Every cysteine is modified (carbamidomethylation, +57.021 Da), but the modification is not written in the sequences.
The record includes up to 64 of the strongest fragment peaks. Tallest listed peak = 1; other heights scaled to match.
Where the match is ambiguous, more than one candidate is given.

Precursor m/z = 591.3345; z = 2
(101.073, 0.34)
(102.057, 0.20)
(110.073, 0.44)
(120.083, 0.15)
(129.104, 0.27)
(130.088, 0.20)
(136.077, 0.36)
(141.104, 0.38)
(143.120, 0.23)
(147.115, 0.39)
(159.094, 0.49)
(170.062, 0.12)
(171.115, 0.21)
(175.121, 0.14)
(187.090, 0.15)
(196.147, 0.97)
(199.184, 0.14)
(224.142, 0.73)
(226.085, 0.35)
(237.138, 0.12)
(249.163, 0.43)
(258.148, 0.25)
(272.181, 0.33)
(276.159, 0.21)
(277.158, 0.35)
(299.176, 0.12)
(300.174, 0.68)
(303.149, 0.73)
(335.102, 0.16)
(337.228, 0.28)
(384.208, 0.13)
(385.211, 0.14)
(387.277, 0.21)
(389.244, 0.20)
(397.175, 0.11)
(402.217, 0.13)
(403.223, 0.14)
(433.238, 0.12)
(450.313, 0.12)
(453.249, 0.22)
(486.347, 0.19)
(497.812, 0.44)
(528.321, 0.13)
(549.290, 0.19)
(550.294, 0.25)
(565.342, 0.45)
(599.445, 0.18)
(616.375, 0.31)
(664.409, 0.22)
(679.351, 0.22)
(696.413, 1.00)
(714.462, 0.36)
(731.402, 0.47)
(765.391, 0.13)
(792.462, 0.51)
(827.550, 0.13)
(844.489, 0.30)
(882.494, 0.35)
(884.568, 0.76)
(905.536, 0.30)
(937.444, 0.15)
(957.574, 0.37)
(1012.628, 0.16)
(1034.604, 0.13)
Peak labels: immonium Q = 101.073, y1-H2O = 129.104, y1-NH3 = 130.088, y1 = 147.115, immonium W = 159.094, a2 = 272.181, b2 = 300.174, y8-NH3^2 = 433.238, y5 = 528.321, y7 = 696.413, y8 = 882.494
Match: LWWPAGVQPK
Confidence: 0.90
PTMs: none | Molecular formula: C59H84N14O12 | Calculated monoisotopic mass: 1180.6393 Da | Precursor error: +12.8 ppm | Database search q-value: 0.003 | Protein: NAD(P)-dependent oxidoreductase (RAK27_07420, A0AAW9K541) | Protein positions: 286-295 | Measured neutral mass: 1180.654 Da

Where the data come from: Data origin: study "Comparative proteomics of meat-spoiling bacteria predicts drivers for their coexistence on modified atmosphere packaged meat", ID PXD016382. Sample conditions: material: bacterial cells; medium: meat simulation medium; time: exponential growth phase. The protease here was trypsin. Acquired on Q Exactive HF-X with HCD.